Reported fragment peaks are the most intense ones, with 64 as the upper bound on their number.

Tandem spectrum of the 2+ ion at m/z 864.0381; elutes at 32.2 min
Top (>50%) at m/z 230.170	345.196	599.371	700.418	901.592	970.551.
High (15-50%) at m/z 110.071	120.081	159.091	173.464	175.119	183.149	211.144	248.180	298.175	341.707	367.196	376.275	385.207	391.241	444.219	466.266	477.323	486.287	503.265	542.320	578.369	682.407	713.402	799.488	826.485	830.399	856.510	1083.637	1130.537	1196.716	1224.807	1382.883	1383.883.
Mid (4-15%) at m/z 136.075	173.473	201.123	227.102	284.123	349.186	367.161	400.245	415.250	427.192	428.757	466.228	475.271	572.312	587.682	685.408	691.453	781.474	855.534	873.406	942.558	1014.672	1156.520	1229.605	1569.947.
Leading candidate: (+229.16)-N(+0.98)GTPILPLLTTK(+229.16), probability 0.99
Chemical formula: C74[13C]8H141N15[15N]2O22 | Monoisotopic mass: 1726.0646 Da | Precursor error: -1.7 ppm | Matched intensity: 30% | Bonds covered: 8 of 11 | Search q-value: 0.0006 | Organism: Chaetomium thermophilum | Measured neutral mass: 1726.062 Da
Assignments: 345.196 [b1], 230.170 [cleaved tag], 901.592 [y6], 376.275 [y1], 826.485 [b6], 713.402 [b5], 1383.883 [y11 isotope], 1382.883 [y11], 578.369 [y3], 1224.807 [y9], 503.265 [b3], 477.323 [y2], 1014.672 [y7], 691.453 [y4], 685.408 [a5], 475.271 [a3]

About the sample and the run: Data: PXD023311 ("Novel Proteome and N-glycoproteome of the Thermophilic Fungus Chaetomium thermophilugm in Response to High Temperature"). The sample derives from Thermochaetoides thermophila. Recorded for this sample: strain: CGMCC 3.17990; material: mycelium; medium: CCM medium; time: 3 days growth; temperature: 30, 50 and 55 °C mixed in one TMT set; fraction: 18. Enzymatic digestion was performed using trypsin. Acquired on Q Exactive Plus with HCD.